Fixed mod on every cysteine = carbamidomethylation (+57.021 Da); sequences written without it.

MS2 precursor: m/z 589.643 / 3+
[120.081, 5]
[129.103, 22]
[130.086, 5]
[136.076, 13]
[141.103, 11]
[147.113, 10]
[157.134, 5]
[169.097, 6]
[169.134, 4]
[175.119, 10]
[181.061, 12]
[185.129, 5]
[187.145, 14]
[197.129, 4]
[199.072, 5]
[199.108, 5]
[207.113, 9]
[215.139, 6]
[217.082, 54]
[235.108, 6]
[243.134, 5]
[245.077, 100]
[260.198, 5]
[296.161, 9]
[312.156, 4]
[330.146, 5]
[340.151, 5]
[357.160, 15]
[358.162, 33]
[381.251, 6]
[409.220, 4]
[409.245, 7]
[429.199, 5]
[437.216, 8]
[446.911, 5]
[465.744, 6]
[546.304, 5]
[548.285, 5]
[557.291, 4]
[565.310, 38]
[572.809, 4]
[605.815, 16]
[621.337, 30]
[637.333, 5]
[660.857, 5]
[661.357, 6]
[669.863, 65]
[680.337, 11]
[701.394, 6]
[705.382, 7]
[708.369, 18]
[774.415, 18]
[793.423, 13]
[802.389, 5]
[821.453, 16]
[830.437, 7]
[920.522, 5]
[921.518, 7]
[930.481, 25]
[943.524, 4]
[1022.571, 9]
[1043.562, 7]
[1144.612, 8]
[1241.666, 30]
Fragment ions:
147.11: y1+ +K
565.31: y4+ +FRD
680.34: y5+ +D
793.42: y6+ +L
930.48: y7+ +H
465.74: y7++
1043.56: y8+ +L
1144.61: y9+ +T
572.81: y9++
1241.67: y10+ +P
621.34: y10++
669.86: y11++ +P
705.38: y12++ +A
245.08: b2+ +DE
358.16: b3+ +L
429.20: b4+ +A
129.10: y1-H2O+
130.09: y1-NH3+
548.29: y4-NH3+
660.86: y11-H2O++
340.15: b3-H2O+
802.39: b14-NH3++
217.08: a2+
141.10: internal-AP-CO
157.13: internal-LA-CO
169.10: internal-AP
185.13: internal-LA
187.15: internal-TL-CO
197.13: internal-TL-H2O
199.11: internal-PT
215.14: internal-TL
243.13: internal-EL
296.16: internal-PPT
409.25: internal-PPTL
546.30: internal-PPTLH
120.08: imm. F
661.36: y11-H2O++ M+1
Candidate: DELAPPTLHLDFRDK
Estimated probability: 0.99
Modifications: none | Monoisotopic mass: 1765.8999 Da | Intensity explained: 72% | Protein's organism: Homo sapiens | Measured neutral mass: 1765.907 Da | Residues whose order the peaks leave open: D1-E2, F12-D14

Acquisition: Source species: Homo sapiens. For digestion, trypsin was used. Acquired with HCD fragmentation.